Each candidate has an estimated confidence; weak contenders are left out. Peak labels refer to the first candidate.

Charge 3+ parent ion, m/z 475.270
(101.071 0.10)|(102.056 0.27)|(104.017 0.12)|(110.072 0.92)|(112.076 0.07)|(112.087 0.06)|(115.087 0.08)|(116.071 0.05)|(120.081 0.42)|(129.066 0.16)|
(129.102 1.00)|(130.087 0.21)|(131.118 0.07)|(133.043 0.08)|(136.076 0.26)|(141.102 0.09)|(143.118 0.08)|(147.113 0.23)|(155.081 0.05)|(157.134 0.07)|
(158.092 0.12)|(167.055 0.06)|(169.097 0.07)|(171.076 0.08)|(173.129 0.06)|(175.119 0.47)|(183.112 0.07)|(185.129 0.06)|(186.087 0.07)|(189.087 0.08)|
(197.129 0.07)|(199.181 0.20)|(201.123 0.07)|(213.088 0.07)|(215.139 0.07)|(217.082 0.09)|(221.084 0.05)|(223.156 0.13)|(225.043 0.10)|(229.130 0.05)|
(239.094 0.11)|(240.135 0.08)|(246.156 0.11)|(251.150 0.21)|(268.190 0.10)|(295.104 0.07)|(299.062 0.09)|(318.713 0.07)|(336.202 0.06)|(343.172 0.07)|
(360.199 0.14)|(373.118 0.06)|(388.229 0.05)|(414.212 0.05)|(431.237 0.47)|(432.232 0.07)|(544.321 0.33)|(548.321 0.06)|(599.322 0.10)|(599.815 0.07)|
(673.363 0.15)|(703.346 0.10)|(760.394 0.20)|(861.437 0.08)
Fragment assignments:
mz,ion
175.119,y1
246.156,y2
360.199,y3
431.237,y4
544.321,y5
673.363,y6
760.394,y7
861.437,y8
251.150,b2
158.092,y1-NH3
229.130,y2-NH3
343.172,y3-NH3
414.212,y4-NH3
432.232,b8-NH3++
223.156,a2
102.056,Imm-E
110.072,Imm-H
112.087,Imm-R-NH3
Top hit: HLKALTSELANAR - almost certain, 99%
Modifications: none | Theoretical neutral mass: 1422.7943 Da | Intensity explained: 42% | Backbone bonds with an ion: 9 of 12 | Protein: Moesin (MSN, P26038) | Observed mass: 1422.788 Da | Order not fixed by the main ion series: H1-L2, K3-L5

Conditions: The sample was sourced from Homo sapiens. Sample details: material: peripheral blood mononuclear cells; treatment: untreated control; extract: cytoplasmic proteins; method: LC-MS/MS, Q Exactive. Digestion: trypsin. The method of fragmentation was HCD.